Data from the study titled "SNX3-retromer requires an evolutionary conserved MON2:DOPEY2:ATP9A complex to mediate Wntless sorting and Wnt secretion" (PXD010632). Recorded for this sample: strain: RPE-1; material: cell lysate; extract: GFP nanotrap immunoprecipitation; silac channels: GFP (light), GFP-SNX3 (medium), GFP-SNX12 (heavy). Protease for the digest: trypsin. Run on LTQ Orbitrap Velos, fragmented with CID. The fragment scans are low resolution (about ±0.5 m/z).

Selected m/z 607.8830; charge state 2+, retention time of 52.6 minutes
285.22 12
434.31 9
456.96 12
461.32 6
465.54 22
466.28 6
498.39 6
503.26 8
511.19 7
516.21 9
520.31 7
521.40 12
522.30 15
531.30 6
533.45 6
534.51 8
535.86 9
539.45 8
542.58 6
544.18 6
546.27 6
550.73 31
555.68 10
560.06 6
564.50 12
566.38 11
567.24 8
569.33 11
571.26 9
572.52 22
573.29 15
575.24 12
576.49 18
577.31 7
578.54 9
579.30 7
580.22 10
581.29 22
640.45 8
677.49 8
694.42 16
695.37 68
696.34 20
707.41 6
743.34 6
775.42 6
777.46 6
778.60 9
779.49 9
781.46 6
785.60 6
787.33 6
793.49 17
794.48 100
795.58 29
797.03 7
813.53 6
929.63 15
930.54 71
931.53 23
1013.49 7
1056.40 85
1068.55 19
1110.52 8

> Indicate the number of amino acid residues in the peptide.
The peptide has 10 residues.

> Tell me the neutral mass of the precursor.
Multiplying (m/z − 1.00728) by 2 gives a neutral mass of 1213.751 Da.

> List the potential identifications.
NGIK[+8.0142]VNFK[+8.0142]IR[+10.0083] - 99%

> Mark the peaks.
285.22: b3
434.31: y3
503.26: b5-17
520.31: b5
522.30: y8^2
550.73: y9^2
581.29: y4
695.37: y5
696.34: y5 M+1
777.46: y6-17
781.46: b7
794.48: y6
795.58: y6 M+1
930.54: y7
931.53: y7 M+1
1013.49: b9-17